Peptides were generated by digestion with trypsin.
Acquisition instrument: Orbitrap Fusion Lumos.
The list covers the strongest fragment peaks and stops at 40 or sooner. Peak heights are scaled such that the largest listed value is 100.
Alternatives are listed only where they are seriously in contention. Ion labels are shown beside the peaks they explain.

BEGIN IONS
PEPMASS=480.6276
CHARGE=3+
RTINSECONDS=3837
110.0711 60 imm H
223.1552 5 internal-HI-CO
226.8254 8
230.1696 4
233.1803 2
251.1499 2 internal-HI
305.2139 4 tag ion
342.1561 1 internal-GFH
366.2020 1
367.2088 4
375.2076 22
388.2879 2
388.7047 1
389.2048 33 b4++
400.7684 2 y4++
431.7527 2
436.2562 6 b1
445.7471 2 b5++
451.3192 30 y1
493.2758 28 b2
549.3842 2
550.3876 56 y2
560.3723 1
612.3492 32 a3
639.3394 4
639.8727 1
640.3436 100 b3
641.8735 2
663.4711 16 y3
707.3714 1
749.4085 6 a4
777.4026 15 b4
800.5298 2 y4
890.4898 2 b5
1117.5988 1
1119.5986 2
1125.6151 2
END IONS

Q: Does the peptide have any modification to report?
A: Yes, this peptide carries a TMTpro tag on the N-terminus and a TMTpro tag on K7.

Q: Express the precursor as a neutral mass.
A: M = (m/z − 1.00728) × 3 = 1438.861 Da.

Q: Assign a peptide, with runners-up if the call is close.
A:
1. [TMTpro]-MGFHIVK[TMTpro] [99%]

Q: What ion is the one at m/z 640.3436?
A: m/z 640.3436 represents b3, namely the first 3 residues (MGF), charge 1+.

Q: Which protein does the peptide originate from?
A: Survival protein SurA (surA, Q6MRQ7), residues 252 to 258.